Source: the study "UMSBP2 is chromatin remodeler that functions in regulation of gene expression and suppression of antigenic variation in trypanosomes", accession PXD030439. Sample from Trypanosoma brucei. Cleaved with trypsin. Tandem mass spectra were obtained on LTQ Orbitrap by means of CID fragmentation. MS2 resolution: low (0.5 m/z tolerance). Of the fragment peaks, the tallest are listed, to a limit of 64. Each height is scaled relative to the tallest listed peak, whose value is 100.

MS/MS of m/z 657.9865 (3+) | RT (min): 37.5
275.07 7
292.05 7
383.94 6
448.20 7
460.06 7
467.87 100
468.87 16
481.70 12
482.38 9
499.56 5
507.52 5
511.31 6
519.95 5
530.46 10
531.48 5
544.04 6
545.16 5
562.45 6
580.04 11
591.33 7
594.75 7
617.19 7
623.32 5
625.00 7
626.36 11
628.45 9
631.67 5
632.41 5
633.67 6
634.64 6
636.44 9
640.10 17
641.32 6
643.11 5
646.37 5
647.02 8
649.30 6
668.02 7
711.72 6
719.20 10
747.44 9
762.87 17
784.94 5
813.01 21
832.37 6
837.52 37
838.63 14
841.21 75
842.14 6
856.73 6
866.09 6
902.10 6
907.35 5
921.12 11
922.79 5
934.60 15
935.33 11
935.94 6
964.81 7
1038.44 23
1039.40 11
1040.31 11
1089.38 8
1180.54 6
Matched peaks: 837.52 y7, 934.60 y8 +P, 467.87 y8++, 1180.54 y10 +DM, 719.20 y12++ +EK, 762.87 y13++ +S, 841.21 y15++ +GV, 921.12 y16++ +C[+57.0215], 292.05 b2 +MC[+57.0215], 448.20 b4 +GV, 907.35 b8, 1038.44 b9 +M, 519.95 b9++, 838.63 y7 iso1, 1039.40 b9 iso1
Top candidate: MC[+57.0215]GVSEKDMPPVYAFLK
How sure: 99%
Error: +3.7 ppm
Explained intensity: 48%
Bond coverage: 8 of 16
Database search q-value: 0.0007
Residues whose order the peaks leave open: G3-V4, E6-K7, P11-K17